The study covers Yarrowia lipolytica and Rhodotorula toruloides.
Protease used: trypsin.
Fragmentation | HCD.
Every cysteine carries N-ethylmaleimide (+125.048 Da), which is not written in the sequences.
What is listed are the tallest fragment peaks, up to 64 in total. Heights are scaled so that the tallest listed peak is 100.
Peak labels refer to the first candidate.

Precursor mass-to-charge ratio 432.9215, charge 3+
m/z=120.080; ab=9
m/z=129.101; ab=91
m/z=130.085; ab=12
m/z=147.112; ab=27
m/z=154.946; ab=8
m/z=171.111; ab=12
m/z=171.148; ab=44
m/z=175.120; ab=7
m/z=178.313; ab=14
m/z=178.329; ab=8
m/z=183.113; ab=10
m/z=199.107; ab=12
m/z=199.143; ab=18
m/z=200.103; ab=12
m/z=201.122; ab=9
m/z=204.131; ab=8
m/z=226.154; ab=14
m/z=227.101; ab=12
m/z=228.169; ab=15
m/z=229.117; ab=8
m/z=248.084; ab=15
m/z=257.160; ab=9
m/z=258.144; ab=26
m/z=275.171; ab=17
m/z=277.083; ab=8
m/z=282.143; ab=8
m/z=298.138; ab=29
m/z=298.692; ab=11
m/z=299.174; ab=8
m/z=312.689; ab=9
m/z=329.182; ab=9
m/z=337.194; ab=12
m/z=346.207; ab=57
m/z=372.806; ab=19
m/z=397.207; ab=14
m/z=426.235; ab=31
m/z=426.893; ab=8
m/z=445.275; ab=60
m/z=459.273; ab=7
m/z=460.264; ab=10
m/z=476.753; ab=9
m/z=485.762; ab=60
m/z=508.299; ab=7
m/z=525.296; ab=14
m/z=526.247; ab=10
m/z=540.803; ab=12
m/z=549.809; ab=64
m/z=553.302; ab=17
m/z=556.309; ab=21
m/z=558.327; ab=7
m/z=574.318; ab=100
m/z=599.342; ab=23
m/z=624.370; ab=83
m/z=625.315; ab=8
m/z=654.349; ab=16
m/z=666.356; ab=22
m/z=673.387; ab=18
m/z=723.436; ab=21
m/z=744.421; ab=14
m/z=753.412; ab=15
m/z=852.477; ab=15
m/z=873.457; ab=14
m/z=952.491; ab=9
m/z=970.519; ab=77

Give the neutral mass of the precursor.
1295.743 Da, the result of (m/z minus 1.00728) times 3.

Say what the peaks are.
[(129.101, "y1-H2O"), (130.085, "y1-NH3"), (147.112, "y1"), (171.111, "AV internal"), (171.148, "a2"), (199.107, "PE-CO internal"), (199.143, "b2"), (200.103, "AQ internal"), (201.122, "VE-CO internal"), (226.154, "KP internal"), (227.101, "PE internal"), (228.169, "VK internal"), (229.117, "VE internal"), (257.160, "y2-H2O"), (258.144, "y2-NH3"), (275.171, "y2"), (298.138, "PEA internal"), (312.689, "b6^2"), (329.182, "y3-NH3"), (337.194, "y6^2"), (346.207, "y3"), (397.207, "PEAV internal"), (426.235, "KPEA internal"), (445.275, "y4"), (476.753, "y9-H2O^2"), (485.762, "y9^2"), (526.247, "PEAVE internal"), (540.803, "y10-H2O^2"), (549.809, "y10^2"), (556.309, "y5-H2O"), (574.318, "y5"), (599.342, "y11^2"), (624.370, "b6"), (625.315, "PEAVEV internal"), (673.387, "y6"), (723.436, "b7"), (744.421, "y7"), (852.477, "b8"), (873.457, "y8"), (970.519, "y9")]

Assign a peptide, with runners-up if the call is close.
VVKPEAVEVAQK
Conf.: 99%
Also possible: nothing close

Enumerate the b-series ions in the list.
b2, b6, b7 and b8.

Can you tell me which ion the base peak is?
m/z 574.318 = y5; the last 5 residues (EVAQK), charge 1+.